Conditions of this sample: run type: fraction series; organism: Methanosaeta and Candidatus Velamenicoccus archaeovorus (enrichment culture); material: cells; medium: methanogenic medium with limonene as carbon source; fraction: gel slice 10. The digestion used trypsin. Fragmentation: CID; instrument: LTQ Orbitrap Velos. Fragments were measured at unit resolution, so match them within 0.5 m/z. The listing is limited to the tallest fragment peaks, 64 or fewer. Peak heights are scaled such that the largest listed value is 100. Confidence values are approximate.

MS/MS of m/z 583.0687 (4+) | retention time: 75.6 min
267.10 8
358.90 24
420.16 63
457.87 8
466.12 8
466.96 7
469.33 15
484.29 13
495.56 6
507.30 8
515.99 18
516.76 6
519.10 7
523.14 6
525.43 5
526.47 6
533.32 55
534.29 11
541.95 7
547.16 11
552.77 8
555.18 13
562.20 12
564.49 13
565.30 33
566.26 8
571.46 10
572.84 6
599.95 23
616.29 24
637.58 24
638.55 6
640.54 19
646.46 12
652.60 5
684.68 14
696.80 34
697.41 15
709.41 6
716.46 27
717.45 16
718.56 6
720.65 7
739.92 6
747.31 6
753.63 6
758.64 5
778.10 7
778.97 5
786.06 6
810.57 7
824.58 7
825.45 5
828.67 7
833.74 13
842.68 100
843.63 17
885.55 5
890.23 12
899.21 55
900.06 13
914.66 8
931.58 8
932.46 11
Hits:
- IGISLPENLLNKFDEIIMNR [high]
Modifications: none | Elemental formula: C104H173N27O31S | Precursor error: -2.3 ppm | Bond coverage: 9 of 19 | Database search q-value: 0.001 | Observed mass: 2328.246 Da
Fragment annotation:
- 420.16: y3
- 484.29: b5
- 533.32: y4
- 534.29: y4 isotope
- 616.29: y15+++
- 640.54: y10++
- 646.46: y5
- 696.80: y11++
- 753.63: y12++
- 778.10: b14++
- 810.57: y13++
- 824.58: b8
- 842.68: b15++
- 890.23: y7 or b16-H2O++
- 899.21: b16++